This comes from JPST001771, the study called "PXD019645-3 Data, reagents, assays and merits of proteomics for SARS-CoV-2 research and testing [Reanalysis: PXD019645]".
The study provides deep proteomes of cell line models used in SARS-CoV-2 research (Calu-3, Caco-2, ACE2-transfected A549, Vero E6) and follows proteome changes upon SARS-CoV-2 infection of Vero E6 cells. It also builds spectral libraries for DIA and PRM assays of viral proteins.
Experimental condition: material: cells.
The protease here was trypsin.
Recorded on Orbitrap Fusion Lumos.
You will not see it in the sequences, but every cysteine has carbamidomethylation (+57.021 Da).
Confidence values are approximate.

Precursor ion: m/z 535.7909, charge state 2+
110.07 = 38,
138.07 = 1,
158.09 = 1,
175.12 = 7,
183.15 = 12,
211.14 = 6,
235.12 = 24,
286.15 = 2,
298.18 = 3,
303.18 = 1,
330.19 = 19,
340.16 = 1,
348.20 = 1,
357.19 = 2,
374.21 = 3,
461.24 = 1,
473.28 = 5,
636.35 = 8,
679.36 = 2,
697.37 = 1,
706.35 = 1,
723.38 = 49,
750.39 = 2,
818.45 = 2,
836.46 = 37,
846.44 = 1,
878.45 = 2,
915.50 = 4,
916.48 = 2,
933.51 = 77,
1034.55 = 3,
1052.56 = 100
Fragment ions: 175.12 -> y1; 303.18 -> y2; 374.21 -> y3; 473.28 -> y4; 636.35 -> y5; 723.38 -> y6; 836.46 -> y7; 933.51 -> y8; 235.12 -> b2; 348.20 -> b3; 697.37 -> b6; 158.09 -> y1-NH3; 286.15 -> y2-NH3; 357.19 -> y3-NH3; 706.35 -> y6-NH3; 818.45 -> y7-H2O; 915.50 -> y8-H2O; 916.48 -> y8-NH3; 330.19 -> b3-H2O; 679.36 -> b6-H2O; 750.39 -> b7-H2O; 878.45 -> b8-H2O; 183.15 -> internal PL-CO; 211.14 -> internal PL; 298.18 -> internal PLS; 461.24 -> internal PLSY; 110.07 -> imm(H)
Interpretation: HPLSYVAQR (prob. 99%)
Elemental formula: C48H75N15O13; Bonds covered: 8 of 8; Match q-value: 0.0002; Order taken from the database: none